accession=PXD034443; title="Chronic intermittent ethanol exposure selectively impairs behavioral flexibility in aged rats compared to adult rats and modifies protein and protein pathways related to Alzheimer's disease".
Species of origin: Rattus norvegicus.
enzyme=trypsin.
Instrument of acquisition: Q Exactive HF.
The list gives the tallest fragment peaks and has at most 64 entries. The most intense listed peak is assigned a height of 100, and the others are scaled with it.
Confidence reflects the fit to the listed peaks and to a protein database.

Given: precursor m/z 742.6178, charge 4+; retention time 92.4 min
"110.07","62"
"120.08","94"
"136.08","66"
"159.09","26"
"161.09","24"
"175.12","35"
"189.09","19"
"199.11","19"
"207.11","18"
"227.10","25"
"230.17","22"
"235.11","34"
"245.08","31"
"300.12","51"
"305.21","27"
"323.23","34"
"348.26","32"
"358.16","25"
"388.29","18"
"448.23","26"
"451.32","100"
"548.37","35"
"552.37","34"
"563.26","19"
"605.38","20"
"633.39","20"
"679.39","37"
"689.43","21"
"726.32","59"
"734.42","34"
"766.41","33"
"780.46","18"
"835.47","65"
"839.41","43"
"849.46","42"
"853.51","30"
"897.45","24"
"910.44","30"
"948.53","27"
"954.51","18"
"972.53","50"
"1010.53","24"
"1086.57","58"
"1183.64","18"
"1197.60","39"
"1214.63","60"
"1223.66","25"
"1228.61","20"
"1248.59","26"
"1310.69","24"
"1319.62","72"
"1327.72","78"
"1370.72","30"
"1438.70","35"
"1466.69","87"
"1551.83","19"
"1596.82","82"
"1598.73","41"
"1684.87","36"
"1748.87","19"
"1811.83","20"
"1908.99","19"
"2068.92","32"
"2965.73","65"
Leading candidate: YAVWFGGSMLASTPEFFQVC[+57.0215]HTK[+304.2071] [0.90]
Chemical formula: C132[13C]7H200N30[15N]2O36S2 | Calculated monoisotopic mass: 2966.4420 Da | Intensity explained: 29% | Cleavages seen: 9 of 22 | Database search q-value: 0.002 | Protein match: Actin related protein 3B (Actr3b, A0ABK0LJX9) | Location: 419-441 | Organism: Rattus norvegicus | Observed mass: 2966.442 Da | Order not fixed by the main ion series: Y1-A2, V3-T13, P14-E15, F17-Q18
Identified fragments: 110.07 [H immonium], 120.08 [F immonium], 136.08 [Y immonium], 159.09 [W immonium], 207.11 [a2], 235.11 [b2], 305.21 [tag ion], 451.32 [y1], 552.37 [y2], 689.43 [y3], 849.46 [y4], 948.53 [y5], 1223.66 [y7], 1370.72 [y8], 1596.82 [y10]